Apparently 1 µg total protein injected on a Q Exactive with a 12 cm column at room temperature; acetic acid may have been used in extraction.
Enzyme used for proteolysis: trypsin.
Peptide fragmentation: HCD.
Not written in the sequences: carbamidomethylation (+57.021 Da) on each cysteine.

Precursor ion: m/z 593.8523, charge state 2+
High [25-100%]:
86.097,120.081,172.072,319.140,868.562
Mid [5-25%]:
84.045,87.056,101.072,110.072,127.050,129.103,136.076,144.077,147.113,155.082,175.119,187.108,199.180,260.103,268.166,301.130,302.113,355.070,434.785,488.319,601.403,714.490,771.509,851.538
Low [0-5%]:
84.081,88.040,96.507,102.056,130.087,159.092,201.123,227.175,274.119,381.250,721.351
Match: NGFPGLISLIR [confident, 99%]
Modified residues: none; Theoretical neutral mass: 1185.6870 Da; Intensity explained: 80%; Neutral mass: 1185.690 Da; Residues the ladder does not order: N1-G2, S8-I10
Fragment matches:
m/z 175.12: y1 +R
m/z 488.32: y4 +SLI
m/z 601.40: y5 +I
m/z 714.49: y6 +L
m/z 771.51: y7 +G
m/z 868.56: y8 +P
m/z 434.79: y8++
m/z 172.07: b2 +NG
m/z 319.14: b3 +F
m/z 851.54: y8-NH3
m/z 301.13: b3-H2O
m/z 302.11: b3-NH3
m/z 87.06: a1
m/z 144.08: a2
m/z 155.08: PG internal
m/z 199.18: LI-CO internal
m/z 201.12: IS internal
m/z 227.18: LI internal
m/z 268.17: PGL internal
m/z 381.25: PGLI internal
m/z 86.10: imm L/I
m/z 120.08: imm F